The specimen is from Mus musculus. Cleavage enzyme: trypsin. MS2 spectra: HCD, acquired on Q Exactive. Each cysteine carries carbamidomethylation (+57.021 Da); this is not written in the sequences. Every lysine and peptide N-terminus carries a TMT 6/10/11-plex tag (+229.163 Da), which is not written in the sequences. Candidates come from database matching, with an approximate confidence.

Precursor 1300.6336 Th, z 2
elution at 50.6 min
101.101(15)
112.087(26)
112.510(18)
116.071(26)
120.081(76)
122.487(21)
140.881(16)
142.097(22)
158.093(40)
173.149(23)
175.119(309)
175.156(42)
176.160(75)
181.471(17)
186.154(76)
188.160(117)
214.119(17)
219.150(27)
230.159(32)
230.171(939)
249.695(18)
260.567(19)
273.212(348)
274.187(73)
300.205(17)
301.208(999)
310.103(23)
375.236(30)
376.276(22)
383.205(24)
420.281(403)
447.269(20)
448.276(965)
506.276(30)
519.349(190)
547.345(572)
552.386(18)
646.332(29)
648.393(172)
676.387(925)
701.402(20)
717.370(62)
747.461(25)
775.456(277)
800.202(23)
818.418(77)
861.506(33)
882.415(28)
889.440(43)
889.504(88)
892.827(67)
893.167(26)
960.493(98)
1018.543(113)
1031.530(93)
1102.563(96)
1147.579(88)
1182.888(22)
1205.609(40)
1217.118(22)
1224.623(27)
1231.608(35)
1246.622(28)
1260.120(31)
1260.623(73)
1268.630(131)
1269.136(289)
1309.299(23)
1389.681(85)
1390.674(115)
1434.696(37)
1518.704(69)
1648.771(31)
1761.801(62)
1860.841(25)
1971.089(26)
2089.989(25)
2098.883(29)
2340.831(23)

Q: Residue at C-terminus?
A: Arginine (R).

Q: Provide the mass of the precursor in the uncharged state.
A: Multiplying (m/z − 1.00728) by 2 gives a neutral mass of 2599.253 Da.

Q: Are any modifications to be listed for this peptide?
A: Yes. Modification list: oxidation on M19.

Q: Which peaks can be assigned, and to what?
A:
* 175.12 = y1 +R
* 274.19 = y2 +V
* 375.24 = y3 +T
* 506.28 = y4 +M
* 882.42 = y8
* 301.21 = b1 +A
* 448.28 = b2 +F
* 547.35 = b3 +V
* 676.39 = b4 +E
* 775.46 = b5 +V
* 889.50 = b6 +N
* 1018.54 = b7 +E
* 1147.58 = b8 +E
* 1434.70 = b11 +GTE
* 158.09 = y1-NH3
* 646.33 = y6-CH4SO
* 717.37 = y7-CH4SO
* 818.42 = y8-CH4SO
* 960.49 = y10-CH4SO
* 1031.53 = y11-CH4SO
* 1102.56 = y12-CH4SO
* 1231.61 = y13-CH4SO
* 1389.68 = y15-CH4SO
* 1761.80 = y18-CH4SO
* 273.21 = a1
* 420.28 = a2
* 519.35 = a3
* 648.39 = a4
* 747.46 = a5
* 861.51 = a6
* 1268.63 = p-CH4SO 2+
* 214.12 = internal-VN
* 112.09 = Imm-R-NH3
* 120.08 = Imm-F
* 230.17 = intact tag
* 1269.14 = p-CH4SO 2+ iso1
* 1390.67 = y15-CH4SO iso1

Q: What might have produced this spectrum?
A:
* AFVEVNEEGTEAAAATAGM[+15.9949]MTVR [probable, 95%]